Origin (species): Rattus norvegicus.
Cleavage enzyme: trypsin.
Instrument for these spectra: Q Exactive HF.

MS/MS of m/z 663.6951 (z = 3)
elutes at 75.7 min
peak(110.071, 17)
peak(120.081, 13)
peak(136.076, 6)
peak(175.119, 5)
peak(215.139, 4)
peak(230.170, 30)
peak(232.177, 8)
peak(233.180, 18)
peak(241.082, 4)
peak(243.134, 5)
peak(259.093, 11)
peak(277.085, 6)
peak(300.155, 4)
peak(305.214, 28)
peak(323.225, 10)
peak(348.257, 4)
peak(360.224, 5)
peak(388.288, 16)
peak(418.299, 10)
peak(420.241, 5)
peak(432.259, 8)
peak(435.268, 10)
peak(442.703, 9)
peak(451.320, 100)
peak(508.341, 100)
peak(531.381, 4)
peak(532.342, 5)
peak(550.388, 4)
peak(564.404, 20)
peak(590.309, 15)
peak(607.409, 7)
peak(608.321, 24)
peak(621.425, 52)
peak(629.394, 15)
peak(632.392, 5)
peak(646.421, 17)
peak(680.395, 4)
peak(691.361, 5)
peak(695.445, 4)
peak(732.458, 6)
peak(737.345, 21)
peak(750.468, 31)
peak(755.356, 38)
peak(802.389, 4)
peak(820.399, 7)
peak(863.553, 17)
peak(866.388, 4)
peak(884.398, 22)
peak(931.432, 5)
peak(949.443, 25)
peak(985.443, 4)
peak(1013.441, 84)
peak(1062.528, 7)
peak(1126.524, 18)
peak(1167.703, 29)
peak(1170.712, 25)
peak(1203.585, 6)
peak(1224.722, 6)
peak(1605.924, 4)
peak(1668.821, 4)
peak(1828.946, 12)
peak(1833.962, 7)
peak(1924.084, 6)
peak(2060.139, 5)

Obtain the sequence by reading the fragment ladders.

The precursor, m/z 663.6951 with charge state 3+, has neutral mass 1988.063 Da.

Stepping through the y ions from the C-terminus, beginning from water plus a proton (19.018):
y1 451.320: +432.302 = K(+304.21)
y2 564.404: +113.084 = L/I
y3 621.425: +57.021 = G
y4 750.468: +129.043 = E
y5 863.553: +113.085 = L/I
Remainder from the last y ion to MH+: 1125.52 = an unassigned stretch

b-ion ladder, read starting at the N-terminus, from a single proton (1.007):
b1 420.241: +419.234 = D with the terminal +304.21
b3 608.321: +188.080 = a gap (could be G + M, or S + T, in either order)
b4 755.356: +147.035 = M(+15.99)
b5 884.398: +129.042 = E
b6 1013.441: +129.043 = E
b7 1126.524: +113.083 = L/I

What the steps support is [TMTpro]-D<gap 188.080>M[Oxidation]EELLEGLK[TMTpro]; they leave the rest open. Any L could be I.

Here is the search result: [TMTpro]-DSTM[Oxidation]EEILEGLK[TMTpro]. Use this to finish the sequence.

188.080: ST, 188.080 by calculation
Calculated mass 1988.063 Da; observed 1988.063 Da.

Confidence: 99%
Peak assignments: internal EI-CO 215.139; internal EE-H2O 241.082; internal EI 243.134; internal EE 259.093; internal M[Oxidation]E 277.085; internal LEG 300.155; intact tag 305.214; b1 420.241; y1 451.320; y2 564.404; b3-H2O 590.309; b3 608.321; y3 621.425; b4-CH4SO 691.361; y4-H2O 732.458; b4-H2O 737.345; y4 750.468; b4 755.356; b5-CH4SO 820.399; y5 863.553; b5-H2O 866.388; b5 884.398; b6-CH4SO 949.443; a6 985.443; b6 1013.441; b7-CH4SO 1062.528; b7 1126.524